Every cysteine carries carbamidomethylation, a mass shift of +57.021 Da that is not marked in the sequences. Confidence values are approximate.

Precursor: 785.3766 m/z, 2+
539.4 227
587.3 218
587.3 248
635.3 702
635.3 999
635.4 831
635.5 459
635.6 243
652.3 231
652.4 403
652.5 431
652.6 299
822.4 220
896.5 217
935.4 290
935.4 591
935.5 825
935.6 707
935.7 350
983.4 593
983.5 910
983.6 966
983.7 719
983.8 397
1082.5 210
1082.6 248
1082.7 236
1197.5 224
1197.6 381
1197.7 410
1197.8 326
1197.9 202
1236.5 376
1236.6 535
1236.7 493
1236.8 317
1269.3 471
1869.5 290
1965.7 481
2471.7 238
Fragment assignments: 896.5 y7, 983.6 y8, 1082.6 y9, 1197.7 y10, 587.3 b6
Ranking:
  SGDIDVSICEYIAK (strong)
Chemical formula: C67H108N16O25S | Precursor error: -0.4 ppm | Explained intensity: 12% | Bond coverage: 4 of 13 | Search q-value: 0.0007 | Protein match: Acetate kinase (ackA, Q6MTX5) | Observed mass: 1568.739 Da | Order not fixed by the main ion series: S1-I4, I8-K14

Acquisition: The study covers Mycoplasmoides genitalium G37 and Mycoplasma mycoides subsp. capri str. GM12. Digestion of the proteins employed trypsin. The experiment used LTQ Orbitrap Velos Pro as its mass spectrometer. Low-resolution MS/MS; allow 0.5 m/z on fragment masses.